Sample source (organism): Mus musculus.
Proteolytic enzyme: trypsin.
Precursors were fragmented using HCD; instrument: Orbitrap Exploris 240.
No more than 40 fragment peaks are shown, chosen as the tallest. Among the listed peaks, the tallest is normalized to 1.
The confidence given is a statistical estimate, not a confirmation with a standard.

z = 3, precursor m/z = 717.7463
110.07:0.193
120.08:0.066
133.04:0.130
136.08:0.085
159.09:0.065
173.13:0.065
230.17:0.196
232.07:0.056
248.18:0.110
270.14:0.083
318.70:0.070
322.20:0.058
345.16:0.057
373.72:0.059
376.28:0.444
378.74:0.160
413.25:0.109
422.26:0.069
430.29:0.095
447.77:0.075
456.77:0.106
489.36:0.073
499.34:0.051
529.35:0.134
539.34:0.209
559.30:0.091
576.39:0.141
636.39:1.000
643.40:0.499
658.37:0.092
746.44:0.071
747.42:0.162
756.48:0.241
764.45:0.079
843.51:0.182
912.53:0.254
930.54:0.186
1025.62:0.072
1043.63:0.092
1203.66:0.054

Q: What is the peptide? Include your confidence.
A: (+229.16)-TVVNISSLC(+57.02)ALQPYK(+229.16) (0.99)

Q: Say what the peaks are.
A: 636.39 is y3; 643.40 is b4; 376.28 is y1; 912.53 is b7-H2O; 756.48 is b5; 539.34 is y2; 230.17 is tag ion; 930.54 is b7; 843.51 is b6; 747.42 is y4-NH3; 529.35 is b3; 133.04 is imm. C(cam); 430.29 is b2; 1043.63 is b8; 136.08 is imm. Y; 764.45 is y4; 1025.62 is b8-H2O; 746.44 is y4-H2O; 318.70 is y3²⁺; 345.16 is int. LC(+57.02)A; 232.07 is int. C(+57.02)A; 1203.66 is b9

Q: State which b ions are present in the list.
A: b2, b3, b4, b5, b6, b7, b8 and b9.